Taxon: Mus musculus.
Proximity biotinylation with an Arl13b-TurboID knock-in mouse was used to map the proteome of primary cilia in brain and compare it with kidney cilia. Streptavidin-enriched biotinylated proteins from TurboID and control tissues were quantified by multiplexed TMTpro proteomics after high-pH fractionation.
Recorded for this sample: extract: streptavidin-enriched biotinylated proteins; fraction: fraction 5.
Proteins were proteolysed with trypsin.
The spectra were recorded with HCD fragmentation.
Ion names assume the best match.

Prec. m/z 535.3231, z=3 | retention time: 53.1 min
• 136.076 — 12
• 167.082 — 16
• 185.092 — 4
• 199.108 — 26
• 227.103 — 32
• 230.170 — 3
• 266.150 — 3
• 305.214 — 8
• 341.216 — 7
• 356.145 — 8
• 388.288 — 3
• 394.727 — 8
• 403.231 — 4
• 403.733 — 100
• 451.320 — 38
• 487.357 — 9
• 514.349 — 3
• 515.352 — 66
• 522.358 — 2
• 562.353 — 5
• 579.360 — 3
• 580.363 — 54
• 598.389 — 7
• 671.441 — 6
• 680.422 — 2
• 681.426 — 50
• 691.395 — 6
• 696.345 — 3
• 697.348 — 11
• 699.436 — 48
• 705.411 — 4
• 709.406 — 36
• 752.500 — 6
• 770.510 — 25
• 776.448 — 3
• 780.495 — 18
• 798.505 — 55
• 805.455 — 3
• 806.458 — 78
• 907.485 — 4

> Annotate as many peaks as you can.
167.082 internal-PS-H2O | 185.092 internal-PS | 199.108 internal-PE-CO | 227.103 internal-PE | 305.214 whole tag | 356.145 internal-PEE | 394.727 y4-H2O++ | 403.733 y4++ | 451.320 y1 | 487.357 a2 | 515.352 b2 | 562.353 y2-H2O | 580.363 y2 | 671.441 a4 | 681.426 b4-H2O | 691.395 y3-H2O | 699.436 b4 | 709.406 y3 | 770.510 a5 | 780.495 b5-H2O | 798.505 b5 | 806.458 y4

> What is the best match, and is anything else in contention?
1. [TMTpro]-PLPSVPEEK[TMTpro], 99%

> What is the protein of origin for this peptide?
Serine/threonine-protein kinase PAK 2 (Pak2, Q8CIN4), residues 39 to 47.

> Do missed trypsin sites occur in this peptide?
No.

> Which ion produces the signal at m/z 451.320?
For m/z 451.320, the assignment is y1: the last residue (K), charge 1+.

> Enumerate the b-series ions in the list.
b2, b4 and b5.